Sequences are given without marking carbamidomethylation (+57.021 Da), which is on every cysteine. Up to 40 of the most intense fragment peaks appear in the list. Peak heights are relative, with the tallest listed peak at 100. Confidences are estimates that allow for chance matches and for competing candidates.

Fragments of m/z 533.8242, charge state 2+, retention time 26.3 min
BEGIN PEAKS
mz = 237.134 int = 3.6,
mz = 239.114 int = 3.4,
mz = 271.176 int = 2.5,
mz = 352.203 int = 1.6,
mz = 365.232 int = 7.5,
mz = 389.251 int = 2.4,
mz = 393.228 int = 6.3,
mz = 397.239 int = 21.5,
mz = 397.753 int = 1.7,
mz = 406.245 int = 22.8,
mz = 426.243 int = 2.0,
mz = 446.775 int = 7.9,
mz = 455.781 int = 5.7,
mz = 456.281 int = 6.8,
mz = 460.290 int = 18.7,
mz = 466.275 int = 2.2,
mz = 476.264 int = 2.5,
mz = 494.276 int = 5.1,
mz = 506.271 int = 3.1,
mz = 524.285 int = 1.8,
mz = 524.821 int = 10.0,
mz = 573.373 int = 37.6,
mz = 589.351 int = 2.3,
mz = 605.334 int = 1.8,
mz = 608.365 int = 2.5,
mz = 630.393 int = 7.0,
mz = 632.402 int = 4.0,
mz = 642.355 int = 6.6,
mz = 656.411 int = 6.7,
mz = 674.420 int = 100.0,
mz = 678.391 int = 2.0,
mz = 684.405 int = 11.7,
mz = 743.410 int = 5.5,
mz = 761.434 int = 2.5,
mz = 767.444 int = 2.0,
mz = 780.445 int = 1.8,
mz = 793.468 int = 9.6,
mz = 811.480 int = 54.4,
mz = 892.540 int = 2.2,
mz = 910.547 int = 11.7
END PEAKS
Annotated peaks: 389.251 -> y3, 460.290 -> y4, 573.373 -> y5, 674.420 -> y6, 811.480 -> y7, 406.245 -> y7^2+, 910.547 -> y8, 455.781 -> y8^2+, 393.228 -> b4, 494.276 -> b5, 678.391 -> b7, 892.540 -> b9, 446.775 -> b9^2+, 271.176 -> y2-NH3, 656.411 -> y6-H2O, 793.468 -> y7-H2O, 397.239 -> y7-H2O^2+, 476.264 -> b5-H2O, 589.351 -> b6-H2O, 761.434 -> b8-H2O, 365.232 -> a4, 524.821 -> p-H2O^2+, 237.134 -> internal-VH, 239.114 -> internal-HT, 352.203 -> internal-HTI
Best candidate: GVVHTIATLR (confident)
Formula: C47H83N15O13; Calculated mass: 1065.6295 Da; Precursor mass error: +4.1 ppm; Explained intensity: 85%; Backbone bonds with an ion: 7 of 9; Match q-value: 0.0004; Observed mass: 1065.634 Da

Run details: Taxonomy: Adineta vaga. Sample conditions: material: whole animal soluble protein extract. Proteolytic enzyme: trypsin. Data acquired on timsTOF Pro.